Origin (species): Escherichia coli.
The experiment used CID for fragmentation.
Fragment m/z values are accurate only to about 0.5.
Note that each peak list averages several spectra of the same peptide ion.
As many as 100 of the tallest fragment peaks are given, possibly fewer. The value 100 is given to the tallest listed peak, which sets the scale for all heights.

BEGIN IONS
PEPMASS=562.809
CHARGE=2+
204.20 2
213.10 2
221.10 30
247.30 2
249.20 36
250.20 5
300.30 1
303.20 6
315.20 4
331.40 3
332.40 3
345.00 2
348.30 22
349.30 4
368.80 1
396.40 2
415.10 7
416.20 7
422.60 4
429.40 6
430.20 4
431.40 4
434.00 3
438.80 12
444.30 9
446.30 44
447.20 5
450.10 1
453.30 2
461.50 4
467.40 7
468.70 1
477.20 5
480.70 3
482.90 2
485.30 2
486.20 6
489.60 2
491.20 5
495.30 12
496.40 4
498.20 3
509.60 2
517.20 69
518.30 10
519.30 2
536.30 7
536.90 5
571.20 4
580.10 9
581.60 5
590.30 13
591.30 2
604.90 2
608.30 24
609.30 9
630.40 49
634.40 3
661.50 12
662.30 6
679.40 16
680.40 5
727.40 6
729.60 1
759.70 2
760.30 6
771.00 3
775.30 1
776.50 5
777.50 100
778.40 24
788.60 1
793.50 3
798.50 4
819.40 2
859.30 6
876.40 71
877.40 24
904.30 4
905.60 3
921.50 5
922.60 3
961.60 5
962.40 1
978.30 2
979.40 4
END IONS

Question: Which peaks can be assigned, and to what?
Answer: [(204.20, "y2"), (221.10, "a2"), (249.20, "b2"), (315.20, "y3-NH3"), (348.30, "b3"), (438.80, "y8^2"), (446.30, "y4"), (447.20, "y4 isotope"), (467.40, "a4"), (477.20, "b4-H2O"), (495.30, "b4"), (496.40, "b4 isotope"), (517.20, "y5"), (518.30, "y5 isotope"), (590.30, "b5-H2O"), (591.30, "b5-H2O isotope"), (608.30, "b5"), (609.30, "b5 isotope"), (630.40, "y6"), (661.50, "b6-H2O"), (679.40, "b6"), (680.40, "b6 isotope"), (776.50, "b7-NH3"), (777.50, "y7"), (778.40, "y7 isotope"), (793.50, "b7"), (876.40, "y8"), (877.40, "y8 isotope"), (921.50, "b8"), (922.60, "b8 isotope"), (961.60, "b9-NH3"), (962.40, "b9-NH3 isotope")]

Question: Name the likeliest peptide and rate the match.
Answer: TFVFLANQGK [firm]

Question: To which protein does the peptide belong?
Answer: Glutaminase 2 (glsA2, P0A6W0), residues 208 to 217.